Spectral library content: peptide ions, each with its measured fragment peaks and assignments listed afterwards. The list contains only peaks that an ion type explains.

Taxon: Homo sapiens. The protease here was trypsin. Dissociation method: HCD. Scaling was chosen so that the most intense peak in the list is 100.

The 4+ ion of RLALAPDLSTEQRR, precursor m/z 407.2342
<peaks>
mz 551.288 intens 100 = y9 2+
mz 367.861 intens 82 = y9 3+
mz 454.316 intens 61 = b4
mz 525.353 intens 47 = b5
mz 502.762 intens 35 = y8 2+
mz 445.248 intens 32 = y7 2+
mz 341.231 intens 14 = b3
mz 497.358 intens 12 = a5
mz 426.320 intens 9 = a4
mz 388.705 intens 9 = y6 2+
mz 586.806 intens 6 = y10 2+
mz 213.088 intens 6 = internal-PD
mz 230.144 intens 5 = y3 2+
mz 542.284 intens 3 = y9-H2O 2+
mz 175.120 intens 3 = y1
mz 737.433 intens 2 = b7
mz 185.093 intens 2 = internal-PD-CO
mz 391.539 intens 2 = y10 3+
mz 263.180 intens 2 = b5 2+
mz 494.250 intens 2 = y8-NH3 2+
mz 201.124 intens 1 = internal-LS
mz 759.379 intens 1 = y6-NH3
mz 313.236 intens 1 = a3
mz 459.280 intens 1 = y3
mz 493.755 intens 1 = y8-H2O 2+
mz 345.189 intens 1 = y5 2+
mz 326.172 intens 1 = internal-PDL
</peaks>
Assignment confidence: 0.99

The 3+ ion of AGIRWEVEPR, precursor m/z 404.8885
<peaks>
mz 571.311 intens 100 = y9 2+
mz 272.172 intens 97 = y2
mz 542.800 intens 26 = y8 2+
mz 713.375 intens 22 = b6
mz 500.287 intens 22 = y4
mz 175.119 intens 18 = y1
mz 401.215 intens 17 = y3
mz 486.258 intens 16 = y7 2+
mz 562.305 intens 11 = y9-H2O 2+
mz 255.146 intens 9 = y2-NH3
mz 584.326 intens 7 = b5
mz 585.320 intens 7 = internal-IRWE
mz 815.411 intens 7 = y6
mz 129.067 intens 7 = b2
mz 398.251 intens 6 = b4
mz 383.204 intens 6 = y3-H2O
mz 629.325 intens 5 = y5
mz 812.441 intens 5 = b7
mz 611.313 intens 5 = y5-H2O
mz 533.794 intens 3 = y8-H2O 2+
mz 159.092 intens 3 = imm W
mz 191.118 intens 3 = b4-NH3 2+
mz 685.377 intens 3 = a6
mz 327.214 intens 2 = internal-GIR
</peaks>
Assignment confidence: 0.99

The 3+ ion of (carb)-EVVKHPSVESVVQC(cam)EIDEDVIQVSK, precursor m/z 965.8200
<peaks>
mz 234.145 intens 100 = y2
mz 272.124 intens 76 = b2
mz 618.333 intens 71 = b5-H2O
mz 1032.516 intens 68 = y9
mz 461.271 intens 51 = y4
mz 333.214 intens 42 = y3
mz 574.358 intens 39 = y5
mz 559.289 intens 36 = b10-H2O 2+
mz 568.291 intens 35 = b10 2+
mz 1434.685 intens 32 = y12
mz 917.498 intens 31 = y8
mz 1145.593 intens 29 = y10
mz 1274.640 intens 28 = y11
mz 1333.717 intens 28 = b12
mz 371.195 intens 27 = b3
mz 1234.640 intens 25 = b11
mz 788.452 intens 24 = y7
mz 673.430 intens 22 = y6
mz 459.173 intens 15 = internal-DEDV
mz 444.247 intens 14 = y4-NH3
mz 609.323 intens 13 = b11-NH3 2+
mz 608.820 intens 13 = b11-H2O 2+
mz 216.135 intens 13 = y2-H2O
mz 524.774 intens 12 = b9 2+
mz 290.082 intens 12 = internal-C(cam)E
mz 1048.545 intens 12 = b9
mz 228.135 intens 12 = internal-VQ
mz 1545.720 intens 12 = y13-NH3
mz 242.149 intens 11 = internal-IQ
mz 403.164 intens 11 = internal-C(cam)EI
mz 1443.779 intens 9 = b13-H2O
</peaks>
Assignment confidence: 0.99